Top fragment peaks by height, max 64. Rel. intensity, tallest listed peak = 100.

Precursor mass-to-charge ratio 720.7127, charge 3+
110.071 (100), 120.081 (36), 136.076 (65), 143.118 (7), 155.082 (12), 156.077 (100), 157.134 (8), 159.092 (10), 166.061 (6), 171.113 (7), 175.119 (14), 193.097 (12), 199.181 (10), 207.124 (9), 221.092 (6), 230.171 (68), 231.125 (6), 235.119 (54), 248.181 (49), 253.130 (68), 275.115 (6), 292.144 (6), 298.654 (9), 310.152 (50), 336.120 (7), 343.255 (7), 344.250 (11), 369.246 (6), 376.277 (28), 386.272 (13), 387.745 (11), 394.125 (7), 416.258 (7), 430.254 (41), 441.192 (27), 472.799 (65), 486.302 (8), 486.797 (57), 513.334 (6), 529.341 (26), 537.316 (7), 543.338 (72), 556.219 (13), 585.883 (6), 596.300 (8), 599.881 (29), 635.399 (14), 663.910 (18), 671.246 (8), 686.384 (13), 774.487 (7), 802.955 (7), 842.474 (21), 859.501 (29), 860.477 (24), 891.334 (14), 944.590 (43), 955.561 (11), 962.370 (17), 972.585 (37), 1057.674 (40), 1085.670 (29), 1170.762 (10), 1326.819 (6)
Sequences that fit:
#1 [TMT6plex]-RPYGVGLLIAGYDDMGPH (confidence 0.99)
PTMs: a TMT 6/10/11-plex tag on the N-terminus | Theoretical neutral mass: 2159.1036 Da | Mass error: +5.8 ppm | Matched intensity: 74% | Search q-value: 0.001 | Protein match: Proteasome subunit alpha type-1 (PSMA1, P25786) | Location: 126-143 | Organism: Homo sapiens | Specificity: one end was not made by the enzyme
Ion assignments: 110.071 H immonium; 136.076 Y immonium; 143.118 internal-GL-CO; 155.082 internal-GP; 156.077 y1; 171.113 internal-GL; 193.097 internal-YG-CO; 221.092 internal-YG; 230.171 whole tag; 235.119 y2-H2O; 253.130 y2; 292.144 y3-H2O; 310.152 y3; 336.120 internal-GYD; 386.272 b1; 394.125 internal-YDD; 430.254 b6²⁺; 441.192 y4; 486.797 b7²⁺; 543.338 b8²⁺; 556.219 y5; 599.881 b9²⁺; 635.399 b10²⁺; 663.910 b11²⁺; 671.246 y6; 686.384 b4-NH3; 802.955 b13²⁺; 842.474 b6-NH3; 859.501 b6; 891.334 y8; 944.590 a7; 955.561 b7-NH3; 962.370 y9; 972.585 b7; 1057.674 a8; 1085.670 b8; 1326.819 b11

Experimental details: This sample is of Homo sapiens origin. The sample: strain: HUDEP2; material: cells; mixed conditions: wild type and HBB knockout. The digesting enzyme was trypsin. Acquisition details: instrument LTQ Orbitrap, fragmentation HCD.